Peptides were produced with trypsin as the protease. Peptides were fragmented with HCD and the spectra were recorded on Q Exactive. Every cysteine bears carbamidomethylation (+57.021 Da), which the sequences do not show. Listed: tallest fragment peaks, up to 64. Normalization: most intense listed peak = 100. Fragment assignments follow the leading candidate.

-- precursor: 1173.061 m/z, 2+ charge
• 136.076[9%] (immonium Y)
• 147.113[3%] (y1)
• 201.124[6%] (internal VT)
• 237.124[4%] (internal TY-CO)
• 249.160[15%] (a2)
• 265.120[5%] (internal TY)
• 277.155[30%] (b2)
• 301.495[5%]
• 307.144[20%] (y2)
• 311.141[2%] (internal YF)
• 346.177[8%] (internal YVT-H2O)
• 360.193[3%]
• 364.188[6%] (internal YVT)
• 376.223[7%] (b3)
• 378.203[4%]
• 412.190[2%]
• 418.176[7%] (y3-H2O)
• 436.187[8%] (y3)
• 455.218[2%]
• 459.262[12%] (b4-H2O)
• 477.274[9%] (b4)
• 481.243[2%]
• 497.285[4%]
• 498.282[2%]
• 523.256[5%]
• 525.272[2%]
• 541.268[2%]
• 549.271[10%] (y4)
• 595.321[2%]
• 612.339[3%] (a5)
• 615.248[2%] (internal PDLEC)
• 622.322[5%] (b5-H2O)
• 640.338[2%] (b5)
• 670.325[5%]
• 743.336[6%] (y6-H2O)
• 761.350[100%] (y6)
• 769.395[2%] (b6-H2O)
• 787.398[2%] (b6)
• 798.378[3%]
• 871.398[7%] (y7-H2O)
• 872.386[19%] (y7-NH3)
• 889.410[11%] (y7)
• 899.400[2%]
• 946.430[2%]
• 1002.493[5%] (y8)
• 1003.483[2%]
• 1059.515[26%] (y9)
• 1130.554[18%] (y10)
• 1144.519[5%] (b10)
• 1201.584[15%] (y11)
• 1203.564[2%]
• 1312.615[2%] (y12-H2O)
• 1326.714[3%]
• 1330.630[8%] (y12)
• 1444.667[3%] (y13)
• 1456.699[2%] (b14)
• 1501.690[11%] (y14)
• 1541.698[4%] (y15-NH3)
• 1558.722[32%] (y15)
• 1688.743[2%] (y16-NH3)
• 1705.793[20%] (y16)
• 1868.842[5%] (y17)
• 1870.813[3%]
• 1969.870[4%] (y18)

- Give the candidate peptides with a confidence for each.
    LYVTYFGGNEAAGLQPDLECK (0.99)